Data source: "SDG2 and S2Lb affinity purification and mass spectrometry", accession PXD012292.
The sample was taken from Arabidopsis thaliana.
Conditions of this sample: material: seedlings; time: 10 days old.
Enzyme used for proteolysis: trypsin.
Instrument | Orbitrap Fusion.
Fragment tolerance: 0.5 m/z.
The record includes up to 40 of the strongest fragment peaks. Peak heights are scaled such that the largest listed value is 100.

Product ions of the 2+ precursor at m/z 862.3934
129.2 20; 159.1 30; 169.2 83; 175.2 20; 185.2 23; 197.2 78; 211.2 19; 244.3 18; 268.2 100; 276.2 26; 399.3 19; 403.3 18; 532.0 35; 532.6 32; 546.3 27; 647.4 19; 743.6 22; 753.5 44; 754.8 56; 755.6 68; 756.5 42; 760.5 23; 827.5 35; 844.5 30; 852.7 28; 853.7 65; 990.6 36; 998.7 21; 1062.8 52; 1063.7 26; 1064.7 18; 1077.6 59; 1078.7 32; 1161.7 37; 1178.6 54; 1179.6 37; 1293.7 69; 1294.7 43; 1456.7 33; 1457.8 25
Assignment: (+26.02)-GLAYDTSDDQQDITR
Est. probability: 0.85
Other possibilities: none close
Calculated mass: 1722.7697 Da | Error: +1.5 ppm | Matched intensity: 56%
Annotated peaks: y1 (175.2) | y2 (276.2) | y6 (760.5) | y8 (990.6) | y9 (1077.6) | y10 (1178.6) | y11 (1293.7) | y12 (1456.7) | b2 (197.2) | b3 (268.2) | b5 (546.3) | b6 (647.4) | a2 (169.2) | a4 (403.3) | p-H2O²⁺ (853.7) | y9 iso1 (1078.7) | y10 iso1 (1179.6) | y11 iso1 (1294.7) | y12 iso1 (1457.8)